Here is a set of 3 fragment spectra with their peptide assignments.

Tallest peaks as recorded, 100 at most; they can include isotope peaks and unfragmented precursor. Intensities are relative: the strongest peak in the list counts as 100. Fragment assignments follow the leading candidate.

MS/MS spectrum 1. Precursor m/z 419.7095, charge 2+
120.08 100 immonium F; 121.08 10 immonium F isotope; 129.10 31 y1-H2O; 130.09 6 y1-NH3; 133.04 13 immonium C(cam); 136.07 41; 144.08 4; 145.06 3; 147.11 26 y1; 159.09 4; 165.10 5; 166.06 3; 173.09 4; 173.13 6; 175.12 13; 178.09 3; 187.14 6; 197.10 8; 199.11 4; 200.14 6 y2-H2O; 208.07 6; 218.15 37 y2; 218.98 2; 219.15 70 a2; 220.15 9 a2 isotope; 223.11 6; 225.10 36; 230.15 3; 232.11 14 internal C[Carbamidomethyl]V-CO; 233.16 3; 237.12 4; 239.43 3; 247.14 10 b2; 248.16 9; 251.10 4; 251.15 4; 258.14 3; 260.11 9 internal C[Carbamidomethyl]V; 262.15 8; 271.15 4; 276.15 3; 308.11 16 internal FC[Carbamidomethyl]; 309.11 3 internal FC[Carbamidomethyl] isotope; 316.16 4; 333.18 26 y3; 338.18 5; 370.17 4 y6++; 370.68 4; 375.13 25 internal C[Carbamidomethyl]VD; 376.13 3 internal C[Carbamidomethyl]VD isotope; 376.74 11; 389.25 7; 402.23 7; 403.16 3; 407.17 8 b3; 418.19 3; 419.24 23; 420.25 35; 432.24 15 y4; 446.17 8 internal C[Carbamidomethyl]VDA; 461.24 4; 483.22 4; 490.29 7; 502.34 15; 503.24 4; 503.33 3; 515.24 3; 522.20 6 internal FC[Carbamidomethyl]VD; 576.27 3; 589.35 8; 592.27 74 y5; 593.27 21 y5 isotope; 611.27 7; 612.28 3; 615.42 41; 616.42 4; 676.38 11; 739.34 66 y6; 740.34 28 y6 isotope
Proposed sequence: VFC[Carbamidomethyl]VDAK
How sure: high
Alternatives: n/a
Mass error: -1.2 ppm; Explained intensity: 61%; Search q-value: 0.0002

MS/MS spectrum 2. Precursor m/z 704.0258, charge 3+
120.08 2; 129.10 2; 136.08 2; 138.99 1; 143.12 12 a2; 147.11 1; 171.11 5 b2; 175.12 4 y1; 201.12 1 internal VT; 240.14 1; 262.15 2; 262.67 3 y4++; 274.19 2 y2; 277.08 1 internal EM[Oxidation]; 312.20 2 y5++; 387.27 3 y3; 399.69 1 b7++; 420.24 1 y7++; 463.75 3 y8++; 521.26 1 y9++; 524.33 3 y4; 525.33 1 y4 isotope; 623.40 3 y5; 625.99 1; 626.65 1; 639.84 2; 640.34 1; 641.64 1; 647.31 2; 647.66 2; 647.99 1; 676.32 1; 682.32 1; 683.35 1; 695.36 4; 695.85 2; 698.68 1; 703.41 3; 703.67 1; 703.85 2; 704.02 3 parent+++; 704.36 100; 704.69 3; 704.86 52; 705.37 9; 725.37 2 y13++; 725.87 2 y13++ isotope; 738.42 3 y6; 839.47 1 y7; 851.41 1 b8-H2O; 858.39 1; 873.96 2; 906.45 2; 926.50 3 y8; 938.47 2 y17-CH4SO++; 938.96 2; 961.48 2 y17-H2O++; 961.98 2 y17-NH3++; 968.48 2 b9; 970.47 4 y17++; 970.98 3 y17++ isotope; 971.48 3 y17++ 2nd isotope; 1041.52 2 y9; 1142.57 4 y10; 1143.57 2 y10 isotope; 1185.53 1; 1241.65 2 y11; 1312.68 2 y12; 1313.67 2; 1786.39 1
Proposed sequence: AVEM[Oxidation]TLHAVTDSTDVHLVR
How sure: high
Alternatives: n/a
Mass error: +1.5 ppm; Explained intensity: 30%; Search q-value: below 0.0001

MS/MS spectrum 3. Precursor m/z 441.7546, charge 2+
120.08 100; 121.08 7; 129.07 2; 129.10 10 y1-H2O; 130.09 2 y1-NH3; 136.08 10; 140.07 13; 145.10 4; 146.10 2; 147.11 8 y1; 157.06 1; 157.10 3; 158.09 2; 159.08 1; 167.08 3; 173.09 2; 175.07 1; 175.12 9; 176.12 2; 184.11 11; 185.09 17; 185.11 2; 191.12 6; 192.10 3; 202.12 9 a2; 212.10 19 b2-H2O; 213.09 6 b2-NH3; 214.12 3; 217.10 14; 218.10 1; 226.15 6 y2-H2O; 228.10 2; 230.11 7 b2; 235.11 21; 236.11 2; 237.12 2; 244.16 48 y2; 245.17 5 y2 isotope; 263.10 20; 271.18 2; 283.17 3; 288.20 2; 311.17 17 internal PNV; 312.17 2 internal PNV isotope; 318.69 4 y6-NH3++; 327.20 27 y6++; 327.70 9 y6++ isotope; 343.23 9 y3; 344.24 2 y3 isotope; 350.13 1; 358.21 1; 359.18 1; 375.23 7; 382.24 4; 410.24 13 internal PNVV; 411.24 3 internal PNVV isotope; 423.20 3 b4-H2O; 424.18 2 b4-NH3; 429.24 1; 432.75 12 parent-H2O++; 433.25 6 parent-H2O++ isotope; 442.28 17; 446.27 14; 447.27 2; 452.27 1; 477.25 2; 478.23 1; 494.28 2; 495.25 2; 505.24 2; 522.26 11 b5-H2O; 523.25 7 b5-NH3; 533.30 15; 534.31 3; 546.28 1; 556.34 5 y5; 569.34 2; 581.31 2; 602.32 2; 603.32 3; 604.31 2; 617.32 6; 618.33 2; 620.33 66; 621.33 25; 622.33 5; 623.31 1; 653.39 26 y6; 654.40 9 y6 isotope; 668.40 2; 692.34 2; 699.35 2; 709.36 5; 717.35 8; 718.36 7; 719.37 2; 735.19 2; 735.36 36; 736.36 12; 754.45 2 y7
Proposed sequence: QTPNVVPK
How sure: high
Alternatives: n/a
Mass error: -2.7 ppm; Explained intensity: 35%; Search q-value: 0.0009

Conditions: Organism(s): Caenorhabditis elegans. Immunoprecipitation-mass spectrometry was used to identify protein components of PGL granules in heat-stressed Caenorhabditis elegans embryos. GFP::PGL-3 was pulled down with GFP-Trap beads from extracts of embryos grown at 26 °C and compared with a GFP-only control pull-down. The sample: material: embryos; treatment: heat stress (26 °C); extract: GFP-Trap immunoprecipitation. Peptides were generated by digestion with trypsin. The measurements used Orbitrap Exploris 480 as the mass spectrometer and HCD for fragmentation.